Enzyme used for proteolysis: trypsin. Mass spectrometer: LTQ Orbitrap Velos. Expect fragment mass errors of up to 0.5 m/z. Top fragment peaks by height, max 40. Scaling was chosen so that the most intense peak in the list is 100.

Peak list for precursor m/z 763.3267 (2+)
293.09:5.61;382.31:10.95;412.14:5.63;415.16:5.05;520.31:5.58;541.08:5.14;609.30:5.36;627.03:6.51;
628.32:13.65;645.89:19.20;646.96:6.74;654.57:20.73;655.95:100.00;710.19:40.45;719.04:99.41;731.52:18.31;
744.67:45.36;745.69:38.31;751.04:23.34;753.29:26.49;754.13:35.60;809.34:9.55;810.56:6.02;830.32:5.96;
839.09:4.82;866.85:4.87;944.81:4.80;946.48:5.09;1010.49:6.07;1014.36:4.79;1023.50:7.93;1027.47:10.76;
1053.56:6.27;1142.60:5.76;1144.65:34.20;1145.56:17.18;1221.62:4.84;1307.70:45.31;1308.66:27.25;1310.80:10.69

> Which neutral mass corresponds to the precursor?
Neutral mass: 1524.639 Da; formula: (m/z − 1.00728) × 2.

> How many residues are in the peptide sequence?
A total of 13 residues.

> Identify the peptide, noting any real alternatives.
{"TNPADEEC[Carbamidomethyl]KVYEA": "very high, 99%"}

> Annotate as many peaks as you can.
382.31	y3
609.30	y5
1027.47	y8
1142.60	y9
1310.80	y11
655.95	y11++
628.32	b6
1144.65	b10
1307.70	b11
654.57	b11++
719.04	b12++
1010.49	y8-NH3
754.13	precursor-H2O++
1145.56	b10 isotope
1308.66	b11 isotope

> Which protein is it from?
Glyceraldehyde-3-phosphate dehydrogenase (POPTR_005G254100, B9H5U1, Populus trichocarpa), residues 440 to 452 (shared; other genes: 3).

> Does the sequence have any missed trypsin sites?
Yes, 1; the enzyme did not cut after K9.

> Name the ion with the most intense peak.
You are looking at y11++ at m/z 655.95, which corresponds to the last 11 residues (PADEECKVYEA), charge 2+.

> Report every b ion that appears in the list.
b6, b10, b11 and b12.